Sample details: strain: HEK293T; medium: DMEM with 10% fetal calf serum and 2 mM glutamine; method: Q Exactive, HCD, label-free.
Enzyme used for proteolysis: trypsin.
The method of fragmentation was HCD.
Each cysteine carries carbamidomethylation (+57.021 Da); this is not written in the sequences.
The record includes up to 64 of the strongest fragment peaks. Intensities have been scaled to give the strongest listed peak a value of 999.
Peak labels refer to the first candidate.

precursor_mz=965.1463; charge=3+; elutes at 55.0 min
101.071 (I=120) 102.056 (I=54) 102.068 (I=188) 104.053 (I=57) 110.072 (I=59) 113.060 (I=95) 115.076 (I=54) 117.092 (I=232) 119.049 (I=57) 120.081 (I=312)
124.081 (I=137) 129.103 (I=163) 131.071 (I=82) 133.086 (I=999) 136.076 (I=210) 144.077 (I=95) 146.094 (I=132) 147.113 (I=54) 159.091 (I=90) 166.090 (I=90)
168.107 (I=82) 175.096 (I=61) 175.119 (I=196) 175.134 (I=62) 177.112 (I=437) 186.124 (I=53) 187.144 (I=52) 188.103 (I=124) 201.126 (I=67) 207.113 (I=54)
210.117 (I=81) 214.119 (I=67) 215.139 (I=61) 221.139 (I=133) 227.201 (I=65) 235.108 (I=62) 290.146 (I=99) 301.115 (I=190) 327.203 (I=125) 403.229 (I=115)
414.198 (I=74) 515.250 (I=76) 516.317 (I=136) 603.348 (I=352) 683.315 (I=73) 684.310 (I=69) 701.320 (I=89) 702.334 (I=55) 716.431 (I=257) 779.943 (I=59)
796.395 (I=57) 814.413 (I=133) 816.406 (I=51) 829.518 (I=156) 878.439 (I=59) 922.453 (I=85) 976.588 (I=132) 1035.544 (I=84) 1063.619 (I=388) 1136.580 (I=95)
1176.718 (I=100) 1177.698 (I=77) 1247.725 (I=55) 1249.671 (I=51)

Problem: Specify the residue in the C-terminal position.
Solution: R, arginine.

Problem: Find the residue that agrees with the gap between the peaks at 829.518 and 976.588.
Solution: The spacing comes out at 147.070. That corresponds to phenylalanine (F), residue mass 147.068.

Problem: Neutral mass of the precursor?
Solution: It comes to 2892.417 Da, via (m/z − 1.00728) × 3.

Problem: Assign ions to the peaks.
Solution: 175.119 -> y1 | 290.146 -> y2 | 403.229 -> y3 | 516.317 -> y4 | 603.348 -> y5 | 716.431 -> y6 | 829.518 -> y7 | 976.588 -> y8 | 1063.619 -> y9 | 1176.718 -> y10 | 1247.725 -> y11 | 301.115 -> b3 | 414.198 -> b4 | 515.250 -> b5 | 701.320 -> b6 | 814.413 -> b7 | 683.315 -> b6-H2O | 684.310 -> b6-NH3 | 796.395 -> b7-H2O | 101.071 -> immonium Q | 102.056 -> immonium E | 120.081 -> immonium F | 159.091 -> immonium W

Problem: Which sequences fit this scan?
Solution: GDQITWIGGNEEGCEAISFLLSLIDR (0.90)